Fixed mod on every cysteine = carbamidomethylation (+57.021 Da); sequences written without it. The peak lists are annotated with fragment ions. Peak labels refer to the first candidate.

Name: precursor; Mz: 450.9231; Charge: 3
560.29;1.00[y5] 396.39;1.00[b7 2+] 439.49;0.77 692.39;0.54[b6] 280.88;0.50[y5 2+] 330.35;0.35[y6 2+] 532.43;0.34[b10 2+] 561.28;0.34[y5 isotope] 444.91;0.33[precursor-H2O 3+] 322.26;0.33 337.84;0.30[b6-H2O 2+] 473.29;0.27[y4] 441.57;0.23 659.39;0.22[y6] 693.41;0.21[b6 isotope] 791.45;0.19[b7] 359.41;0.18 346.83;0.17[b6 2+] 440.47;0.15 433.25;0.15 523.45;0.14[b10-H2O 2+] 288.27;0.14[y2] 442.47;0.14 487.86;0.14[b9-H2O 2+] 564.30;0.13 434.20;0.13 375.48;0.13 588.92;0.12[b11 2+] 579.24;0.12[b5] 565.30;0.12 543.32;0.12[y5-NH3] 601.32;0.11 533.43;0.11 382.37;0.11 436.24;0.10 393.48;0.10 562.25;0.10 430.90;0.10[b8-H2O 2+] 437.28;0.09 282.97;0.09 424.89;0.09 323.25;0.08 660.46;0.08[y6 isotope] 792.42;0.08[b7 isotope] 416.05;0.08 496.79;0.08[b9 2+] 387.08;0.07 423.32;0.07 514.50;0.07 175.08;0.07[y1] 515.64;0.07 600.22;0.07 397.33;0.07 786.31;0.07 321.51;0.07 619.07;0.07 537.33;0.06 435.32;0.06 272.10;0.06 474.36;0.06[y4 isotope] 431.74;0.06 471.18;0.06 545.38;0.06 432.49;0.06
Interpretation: KAFMTLVSNALR
P(correct): 0.99
Monoisotopic mass: 1349.7489 Da
Mass error: -1.1 ppm
Intensity explained: 61%
Backbone bonds with an ion: 7 of 11
Observed mass: 1349.747 Da

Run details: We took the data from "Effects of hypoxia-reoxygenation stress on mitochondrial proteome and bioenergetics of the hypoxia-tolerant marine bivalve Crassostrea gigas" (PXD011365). The origin of the sample is Magallana gigas. Sample conditions: material: gill mitochondria; extract: phosphoprotein-enriched mitochondrial proteins. Proteolytic enzyme: trypsin. Fragments were measured at unit resolution, so match them within 0.5 m/z.